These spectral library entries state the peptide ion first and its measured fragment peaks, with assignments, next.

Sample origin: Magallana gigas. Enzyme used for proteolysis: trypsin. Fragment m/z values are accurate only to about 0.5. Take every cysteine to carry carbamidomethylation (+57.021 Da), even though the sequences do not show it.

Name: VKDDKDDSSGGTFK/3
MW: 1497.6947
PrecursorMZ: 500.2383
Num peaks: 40
228.23 40 b2
351.23 43 b6++
408.88 120 b7++
443.55 35
452.25 50
461.49 65
464.12 35
465.42 44
467.41 251 y13+++
477.96 45
481.42 52
482.34 125
483.26 108
488.21 191
488.91 62
490.45 152
491.42 233
492.26 35
493.59 49
494.23 69
509.28 43 y5
521.35 76 y10++
569.91 35
578.89 199 y11++
589.12 34
596.29 58 y6
597.28 30 y6 isotope
627.48 111 y12-H2O++
628.36 33
636.46 999 y12++
637.24 143
676.61 38
677.40 37
683.33 100 y7
684.28 34
691.46 34
700.47 208 y13++
701.39 37
798.31 44
913.37 32 y9
ID confidence: 99%